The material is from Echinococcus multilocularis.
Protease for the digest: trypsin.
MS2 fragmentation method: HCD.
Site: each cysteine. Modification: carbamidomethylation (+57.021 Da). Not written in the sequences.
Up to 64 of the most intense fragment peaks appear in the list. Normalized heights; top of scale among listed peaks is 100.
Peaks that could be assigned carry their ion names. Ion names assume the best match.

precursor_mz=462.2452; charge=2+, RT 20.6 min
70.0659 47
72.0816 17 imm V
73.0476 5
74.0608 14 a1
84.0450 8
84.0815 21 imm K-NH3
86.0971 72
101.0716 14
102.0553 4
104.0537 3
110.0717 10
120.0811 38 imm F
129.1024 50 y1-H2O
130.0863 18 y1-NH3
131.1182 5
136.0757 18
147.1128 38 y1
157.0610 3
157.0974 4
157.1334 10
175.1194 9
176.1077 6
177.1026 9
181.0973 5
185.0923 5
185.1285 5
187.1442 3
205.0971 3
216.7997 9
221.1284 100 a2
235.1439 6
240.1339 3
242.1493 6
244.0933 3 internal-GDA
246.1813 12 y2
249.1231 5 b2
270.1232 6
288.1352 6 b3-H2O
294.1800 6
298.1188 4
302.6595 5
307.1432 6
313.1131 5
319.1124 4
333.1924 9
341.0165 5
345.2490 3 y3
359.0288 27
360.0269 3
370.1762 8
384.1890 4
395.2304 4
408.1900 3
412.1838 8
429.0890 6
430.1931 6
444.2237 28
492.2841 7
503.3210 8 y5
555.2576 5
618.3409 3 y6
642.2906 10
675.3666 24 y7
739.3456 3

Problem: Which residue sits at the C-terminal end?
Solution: It is lysine (K).

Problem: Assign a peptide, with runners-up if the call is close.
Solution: TFGDASVVK - 0.99
Probably mixed in: LAPSFTCK/2 at m/z 462.24, with b2 185.1285, y2 307.1432, y3 408.1900, y4 555.2576, y5 642.2906, y6 739.3456